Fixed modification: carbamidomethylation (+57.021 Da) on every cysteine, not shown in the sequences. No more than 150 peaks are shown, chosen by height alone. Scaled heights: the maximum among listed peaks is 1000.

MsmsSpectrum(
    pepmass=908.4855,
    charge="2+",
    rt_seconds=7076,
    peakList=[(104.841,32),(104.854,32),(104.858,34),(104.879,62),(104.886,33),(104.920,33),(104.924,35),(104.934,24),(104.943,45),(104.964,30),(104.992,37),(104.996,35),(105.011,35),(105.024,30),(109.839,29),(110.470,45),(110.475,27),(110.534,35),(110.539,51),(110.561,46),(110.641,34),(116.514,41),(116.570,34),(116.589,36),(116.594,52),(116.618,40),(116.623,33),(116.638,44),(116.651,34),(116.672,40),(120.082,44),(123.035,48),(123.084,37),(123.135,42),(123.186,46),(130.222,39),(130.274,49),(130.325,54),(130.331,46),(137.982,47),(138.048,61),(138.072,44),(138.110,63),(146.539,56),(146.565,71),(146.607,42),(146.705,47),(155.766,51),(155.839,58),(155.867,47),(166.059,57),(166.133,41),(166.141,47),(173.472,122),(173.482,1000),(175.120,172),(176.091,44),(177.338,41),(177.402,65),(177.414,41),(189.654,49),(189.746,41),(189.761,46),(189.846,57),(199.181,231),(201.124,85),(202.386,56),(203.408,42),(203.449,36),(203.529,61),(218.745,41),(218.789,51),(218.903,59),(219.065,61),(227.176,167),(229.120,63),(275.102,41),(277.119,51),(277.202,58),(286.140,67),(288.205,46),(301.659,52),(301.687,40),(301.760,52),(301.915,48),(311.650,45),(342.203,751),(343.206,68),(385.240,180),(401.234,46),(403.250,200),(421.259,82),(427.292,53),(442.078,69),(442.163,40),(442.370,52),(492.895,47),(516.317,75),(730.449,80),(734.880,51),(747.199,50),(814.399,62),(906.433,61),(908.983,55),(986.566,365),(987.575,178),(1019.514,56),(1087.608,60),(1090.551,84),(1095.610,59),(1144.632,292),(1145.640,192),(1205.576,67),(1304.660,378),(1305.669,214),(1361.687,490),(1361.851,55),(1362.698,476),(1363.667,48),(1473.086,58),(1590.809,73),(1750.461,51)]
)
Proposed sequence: ILDIGCGTGAQTLDLLR
Estimated probability: 99%
Runners-up: n/a
Mods: only the fixed ones | Elemental formula: C77H134N22O26S | Monoisotopic mass: 1814.9560 Da | Bond coverage: 11 of 16 | From protein: Methyltransferase domain-containing protein (DVU_1549, Q72BT5) | Position in protein: 38-54 | Protein's organism: Nitratidesulfovibrio vulgaris | Observed mass: 1814.956 Da
Annotation: {"175.120": "y1 +R", "288.205": "y2 +L", "516.317": "y4 +DL", "730.449": "y6 +TL", "986.566": "y9 +GAQ", "1087.608": "y10 +T", "1144.632": "y11 +G", "1304.660": "y12 +C", "1361.687": "y13 +G", "227.176": "b2 +IL", "342.203": "b3 +D", "199.181": "a2", "286.140": "internal-DIG", "343.206": "b3 M+1", "987.575": "y9 M+1", "1145.640": "y11 M+1", "1305.669": "y12 M+1", "1362.698": "y13 M+1"}

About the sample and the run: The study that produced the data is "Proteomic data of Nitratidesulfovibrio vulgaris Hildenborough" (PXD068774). The sample comes from Nitratidesulfovibrio vulgaris str. Hildenborough. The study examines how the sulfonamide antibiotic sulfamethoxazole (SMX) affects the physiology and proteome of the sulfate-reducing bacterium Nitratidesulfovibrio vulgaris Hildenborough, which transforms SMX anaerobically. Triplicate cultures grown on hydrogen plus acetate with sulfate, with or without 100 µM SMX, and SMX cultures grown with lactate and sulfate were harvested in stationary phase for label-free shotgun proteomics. Sample conditions: strain: Hildenborough DSM 644; material: whole cell pellet; treatment: no sulfamethoxazole; dose: 0 µM; medium: hydrogen, acetate, sulfate; time: day 31, late stationary phase; extract: tryptic digest of crude extract. Proteolysis: trypsin. Acquisition: HCD on Orbitrap Fusion.